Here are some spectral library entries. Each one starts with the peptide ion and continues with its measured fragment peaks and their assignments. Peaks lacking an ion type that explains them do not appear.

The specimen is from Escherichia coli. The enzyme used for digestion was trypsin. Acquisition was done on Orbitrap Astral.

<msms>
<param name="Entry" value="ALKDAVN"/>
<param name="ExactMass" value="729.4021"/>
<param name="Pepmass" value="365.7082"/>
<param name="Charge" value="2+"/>
<msms>
<p mz="659.370" intensity="90" label="y6"/>
<p mz="598.354" intensity="292" label="b6"/>
<p mz="570.358" intensity="73" label="a6"/>
<p mz="546.286" intensity="320" label="y5"/>
<p mz="529.260" intensity="92" label="y5-NH3"/>
<p mz="499.287" intensity="185" label="b5"/>
<p mz="414.234" intensity="191" label="int KDAV"/>
<p mz="315.165" intensity="106" label="int KDA"/>
<p mz="244.128" intensity="108" label="int KD"/>
<p mz="185.128" intensity="102" label="b2"/>
<p mz="157.133" intensity="383" label="a2"/>
<p mz="133.060" intensity="999" label="y1"/>
</msms>
</msms>
Probability: 98%